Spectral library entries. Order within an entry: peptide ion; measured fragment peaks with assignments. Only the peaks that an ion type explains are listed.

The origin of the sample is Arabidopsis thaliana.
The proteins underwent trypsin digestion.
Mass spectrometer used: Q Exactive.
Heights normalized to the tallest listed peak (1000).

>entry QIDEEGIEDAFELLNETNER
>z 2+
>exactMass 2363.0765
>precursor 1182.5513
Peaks
431.146 / 56 "int DEEG",
519.255 / 119 "y(4)",
598.243 / 90 "b(5)-17",
655.263 / 317 "b(6)-17",
762.337 / 427 "y(6)",
768.344 / 160 "b(7)-17",
875.427 / 272 "y(7)",
988.508 / 279 "y(8)",
1117.551 / 359 "y(9)",
1264.623 / 467 "y(10)",
1335.672 / 279 "y(11)",
1450.665 / 344 "y(12)",
1579.739 / 1000 "y(13)",
1749.806 / 164 "y(15)"
END
Reliability: 99%

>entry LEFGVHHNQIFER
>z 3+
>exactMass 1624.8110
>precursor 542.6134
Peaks
441.225 / 80 "int FGVH",
451.233 / 123 "y(3)",
472.241 / 232 "y(7)^2+",
540.772 / 449 "y(8)^2+",
564.322 / 70 "y(4)",
618.818 / 271 "y(10)^2+",
683.844 / 182 "y(11)-17^2+",
692.348 / 1000 "y(11)^2+",
747.863 / 340 "y(12)-18^2+",
806.414 / 498 "y(6)",
943.475 / 865 "y(7)",
1080.537 / 274 "y(8)"
END
Reliability: 99%